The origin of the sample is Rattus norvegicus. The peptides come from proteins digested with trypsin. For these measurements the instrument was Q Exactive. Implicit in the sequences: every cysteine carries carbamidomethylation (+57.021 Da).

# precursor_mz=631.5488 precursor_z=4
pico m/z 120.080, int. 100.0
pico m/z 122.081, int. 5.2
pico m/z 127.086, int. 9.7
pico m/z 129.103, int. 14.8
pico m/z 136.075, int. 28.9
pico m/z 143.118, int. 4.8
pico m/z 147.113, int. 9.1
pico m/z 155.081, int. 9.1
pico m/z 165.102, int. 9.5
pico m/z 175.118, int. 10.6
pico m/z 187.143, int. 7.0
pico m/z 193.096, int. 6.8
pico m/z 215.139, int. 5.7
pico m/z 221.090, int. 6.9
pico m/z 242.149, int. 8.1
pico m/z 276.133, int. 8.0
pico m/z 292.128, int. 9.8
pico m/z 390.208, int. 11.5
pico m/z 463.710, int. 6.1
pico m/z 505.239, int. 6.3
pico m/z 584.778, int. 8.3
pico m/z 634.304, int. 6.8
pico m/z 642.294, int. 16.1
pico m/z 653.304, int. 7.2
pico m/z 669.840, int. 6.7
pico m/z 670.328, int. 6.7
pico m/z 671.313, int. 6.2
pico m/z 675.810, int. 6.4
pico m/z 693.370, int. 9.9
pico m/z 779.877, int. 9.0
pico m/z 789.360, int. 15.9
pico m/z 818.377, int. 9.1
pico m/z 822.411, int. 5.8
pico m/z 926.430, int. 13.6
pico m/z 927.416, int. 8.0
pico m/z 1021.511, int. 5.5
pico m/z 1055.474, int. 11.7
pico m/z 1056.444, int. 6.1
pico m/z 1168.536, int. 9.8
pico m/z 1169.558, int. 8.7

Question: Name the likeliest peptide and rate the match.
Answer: FQGPPGSFFGYAVLEHFHDNTR
Confidence in the match: secure

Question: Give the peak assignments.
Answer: 120.08 imm(F) | 127.09 int GP-CO | 136.08 imm(Y) | 155.08 int GP | 175.12 y1 | 193.10 int GY-CO | 221.09 int GY | 276.13 b2 | 292.13 int GSF | 390.21 y3 | 463.71 y7++ | 505.24 y4 | 584.78 y9++ | 634.30 y10++ | 642.29 y5 | 653.30 b7-H2O | 669.84 y11++ | 671.31 b7 | 779.88 y13++ | 789.36 y6 | 818.38 b8 | 926.43 y7 | 1055.47 y8 | 1168.54 y9

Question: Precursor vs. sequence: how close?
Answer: The theoretical m/z is 631.5515, which gives an error of -4.2 ppm.

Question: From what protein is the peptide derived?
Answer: Integrin subunit alpha 9 (Itga9, D3ZN51), residues 161 to 182.

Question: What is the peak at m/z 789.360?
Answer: That peak, m/z 789.360, is y6: the last 6 residues (FHDNTR), charge 1+.

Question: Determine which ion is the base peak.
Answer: The signal at m/z 120.080 corresponds to imm(F), namely the immonium ion of phenylalanine.